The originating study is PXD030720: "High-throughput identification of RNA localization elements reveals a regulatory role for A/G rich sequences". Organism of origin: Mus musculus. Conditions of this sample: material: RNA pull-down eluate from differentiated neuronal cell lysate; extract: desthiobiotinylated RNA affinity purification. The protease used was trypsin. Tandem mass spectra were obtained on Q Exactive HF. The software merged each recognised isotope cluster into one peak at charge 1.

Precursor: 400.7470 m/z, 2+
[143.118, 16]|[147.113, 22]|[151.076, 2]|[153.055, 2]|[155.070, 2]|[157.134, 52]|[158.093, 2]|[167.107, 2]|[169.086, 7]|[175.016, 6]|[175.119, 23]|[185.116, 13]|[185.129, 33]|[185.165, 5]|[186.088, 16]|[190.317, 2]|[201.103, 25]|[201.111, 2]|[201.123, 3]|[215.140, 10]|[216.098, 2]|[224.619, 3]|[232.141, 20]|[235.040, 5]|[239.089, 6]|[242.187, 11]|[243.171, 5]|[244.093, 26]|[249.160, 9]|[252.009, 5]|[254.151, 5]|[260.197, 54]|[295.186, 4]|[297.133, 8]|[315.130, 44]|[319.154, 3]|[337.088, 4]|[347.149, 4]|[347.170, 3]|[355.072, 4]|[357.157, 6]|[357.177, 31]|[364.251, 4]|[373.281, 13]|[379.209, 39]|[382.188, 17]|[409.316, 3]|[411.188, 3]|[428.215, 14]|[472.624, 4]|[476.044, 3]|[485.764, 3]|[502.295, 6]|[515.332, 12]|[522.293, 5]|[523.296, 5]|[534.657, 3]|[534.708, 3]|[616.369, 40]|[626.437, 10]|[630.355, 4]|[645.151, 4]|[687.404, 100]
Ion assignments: 260.197 y2 +KL, 373.281 y3 +L, 616.369 y5 +NE, 687.404 y6 +A, 185.129 b2 +IA, 428.215 b4 +NE, 242.187 y2-H2O, 243.171 y2-NH3, 411.188 b4-NH3, 157.134 a2, 315.130 internal ANE, 357.177 internal NEL
Ranking:
1. IANELKL | 60%
Measured neutral mass: 799.479 Da